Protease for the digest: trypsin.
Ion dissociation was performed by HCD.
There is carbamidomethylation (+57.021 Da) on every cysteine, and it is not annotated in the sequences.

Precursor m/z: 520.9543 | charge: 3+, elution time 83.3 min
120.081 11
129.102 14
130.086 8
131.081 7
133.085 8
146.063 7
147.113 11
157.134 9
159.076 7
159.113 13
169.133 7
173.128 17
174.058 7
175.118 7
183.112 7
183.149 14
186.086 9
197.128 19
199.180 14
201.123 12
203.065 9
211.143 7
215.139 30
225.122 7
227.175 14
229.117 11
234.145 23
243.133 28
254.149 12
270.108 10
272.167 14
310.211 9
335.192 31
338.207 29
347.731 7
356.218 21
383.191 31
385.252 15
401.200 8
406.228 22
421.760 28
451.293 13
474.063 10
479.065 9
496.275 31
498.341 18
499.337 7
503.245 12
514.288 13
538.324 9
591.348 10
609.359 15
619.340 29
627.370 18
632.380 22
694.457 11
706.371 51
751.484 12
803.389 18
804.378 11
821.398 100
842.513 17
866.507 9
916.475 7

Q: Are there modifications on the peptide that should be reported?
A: None.

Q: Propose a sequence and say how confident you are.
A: ELLLSAIDSVNATSK
Estimated probability: 99%

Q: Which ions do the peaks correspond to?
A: 129.102 [y1-H2O], 130.086 [y1-NH3], 131.081 [internal SA-CO], 147.113 [y1], 159.076 [internal SA], 173.128 [internal LS-CO], 183.112 [internal LS-H2O], 186.086 [internal NA], 199.180 [internal LL-CO], 201.123 [internal LS], 203.065 [internal DS], 215.139 [a2], 225.122 [b2-H2O], 227.175 [internal LL], 229.117 [internal ID], 234.145 [y2], 243.133 [b2], 335.192 [y3], 338.207 [b3-H2O], 356.218 [b3], 406.228 [y4], 451.293 [b4-H2O], 503.245 [y5-NH3], 538.324 [b5-H2O], 609.359 [b6-H2O], 619.340 [y6], 627.370 [b6], 706.371 [y7], 803.389 [y8-H2O], 804.378 [y8-NH3], 821.398 [y8], 916.475 [y9-H2O]

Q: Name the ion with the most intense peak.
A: At m/z 821.398: y8, corresponding to the last 8 residues (DSVNATSK), charge 1+.

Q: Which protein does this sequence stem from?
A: 28S rRNA (cytosine(4447)-C(5))-methyltransferase (NOP2, P46087), residues 493 to 507.